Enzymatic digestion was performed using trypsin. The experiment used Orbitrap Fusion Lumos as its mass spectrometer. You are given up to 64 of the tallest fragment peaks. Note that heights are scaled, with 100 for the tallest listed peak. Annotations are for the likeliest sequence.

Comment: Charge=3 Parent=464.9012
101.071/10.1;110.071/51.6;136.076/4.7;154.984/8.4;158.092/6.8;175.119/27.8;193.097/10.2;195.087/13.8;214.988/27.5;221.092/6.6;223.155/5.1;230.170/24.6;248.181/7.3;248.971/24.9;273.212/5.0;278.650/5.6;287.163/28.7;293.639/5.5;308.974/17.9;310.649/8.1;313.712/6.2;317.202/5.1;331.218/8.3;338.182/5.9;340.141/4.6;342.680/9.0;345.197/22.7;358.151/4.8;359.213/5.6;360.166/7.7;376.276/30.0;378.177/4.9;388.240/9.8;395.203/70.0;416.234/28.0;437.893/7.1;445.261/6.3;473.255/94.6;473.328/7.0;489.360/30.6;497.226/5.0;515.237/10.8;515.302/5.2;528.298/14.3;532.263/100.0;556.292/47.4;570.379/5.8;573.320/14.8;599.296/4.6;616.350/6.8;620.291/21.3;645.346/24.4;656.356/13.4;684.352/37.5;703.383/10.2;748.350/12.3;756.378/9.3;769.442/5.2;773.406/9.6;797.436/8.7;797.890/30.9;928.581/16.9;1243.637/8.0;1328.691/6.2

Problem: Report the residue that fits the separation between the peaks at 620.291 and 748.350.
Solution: The spacing of 128.059 matches glutamine (Q), whose residue mass is 128.059.

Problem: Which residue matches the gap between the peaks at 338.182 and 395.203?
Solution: Measured gap 57.021 versus residue mass 57.021: a match to glycine (G).

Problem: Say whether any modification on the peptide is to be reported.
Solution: Reportable modification: yes; a TMT 6/10/11-plex tag on the N-terminus and oxidation on M4.

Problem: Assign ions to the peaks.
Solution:
y1 175.12
y2 338.18
y3 395.20
y4 532.26
y5 645.35
y6 773.41
b1 345.20
b2 416.23
b3 473.26
b4 620.29
b5 748.35
y1-NH3 158.09
y3-NH3 378.18
y4-NH3 515.24
y6-NH3 756.38
b4-CH4SO 556.29
b5-CH4SO 684.35
b6-CH4SO 797.44
a1 317.20
a2 388.24
a3 445.26
GY-CO internal 193.10
HG internal 195.09
GY internal 221.09
HGY internal 358.15
Imm-Q 101.07
Imm-H 110.07
Imm-Y 136.08
cleaved tag 230.17

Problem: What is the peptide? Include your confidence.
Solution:
- [TMT6plex]-DAGM[Oxidation]QLHGYR, 99%